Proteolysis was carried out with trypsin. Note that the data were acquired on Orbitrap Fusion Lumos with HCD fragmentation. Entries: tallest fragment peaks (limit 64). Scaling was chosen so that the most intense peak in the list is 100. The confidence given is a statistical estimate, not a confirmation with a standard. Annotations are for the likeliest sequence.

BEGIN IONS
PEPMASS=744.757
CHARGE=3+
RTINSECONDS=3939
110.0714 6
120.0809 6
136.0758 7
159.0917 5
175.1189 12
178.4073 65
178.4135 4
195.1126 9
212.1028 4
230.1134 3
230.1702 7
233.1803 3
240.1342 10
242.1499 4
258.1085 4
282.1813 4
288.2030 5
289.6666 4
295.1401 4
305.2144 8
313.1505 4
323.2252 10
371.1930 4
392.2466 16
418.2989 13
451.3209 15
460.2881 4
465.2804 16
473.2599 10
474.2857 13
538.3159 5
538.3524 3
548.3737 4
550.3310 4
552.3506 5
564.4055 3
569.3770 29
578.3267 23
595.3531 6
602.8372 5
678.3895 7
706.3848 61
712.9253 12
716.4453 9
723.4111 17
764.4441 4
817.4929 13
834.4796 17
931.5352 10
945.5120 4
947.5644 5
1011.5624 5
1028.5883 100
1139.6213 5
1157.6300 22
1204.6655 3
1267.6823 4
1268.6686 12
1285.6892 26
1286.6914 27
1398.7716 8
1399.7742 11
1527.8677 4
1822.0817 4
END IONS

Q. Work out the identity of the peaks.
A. 175.1189 y(1) +R | 288.2030 y(2) +L | 569.3770 y(5) +PAI | 716.4453 y(6) +F | 817.4929 y(7) +T | 931.5352 y(8) +N | 1028.5883 y(9) +P | 1157.6300 y(10) +E | 1285.6892 y(11) +Q | 1398.7716 y(12) +I | 834.4796 b(4) | 947.5644 b(5) +I | 474.2857 b(5)²⁺ | 538.3159 b(6)²⁺ +Q | 1204.6655 b(7) +E | 602.8372 b(7)²⁺ | 552.3506 y(5)-NH3 | 1011.5624 y(9)-NH3 | 1139.6213 y(10)-H2O | 1267.6823 y(11)-H2O | 1268.6686 y(11)-NH3 | 465.2804 b(5)-H2O²⁺ | 212.1028 PN internal | 230.1134 QE-CO internal | 242.1499 IQ internal | 258.1085 QE internal | 282.1813 PAI internal | 295.1401 PNT-H2O internal | 313.1505 PNT internal | 371.1930 IQE internal | 120.0809 Imm-F | 159.0917 Imm-W | 305.2144 cleaved tag | 1286.6914 y(11)+i | 1399.7742 y(12)+i

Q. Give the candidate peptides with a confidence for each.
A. SWQK[TMTpro]IQEPNTFPAILR
Confidence: 0.99
Runners-up: none

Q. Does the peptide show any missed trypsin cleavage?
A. The number of missed sites is 1: after K4.

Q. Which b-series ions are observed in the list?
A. b4, b5, b6 and b7.

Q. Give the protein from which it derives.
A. N-acetylglucosamine-6-sulfatase (GNS, P15586), residues 122 to 137.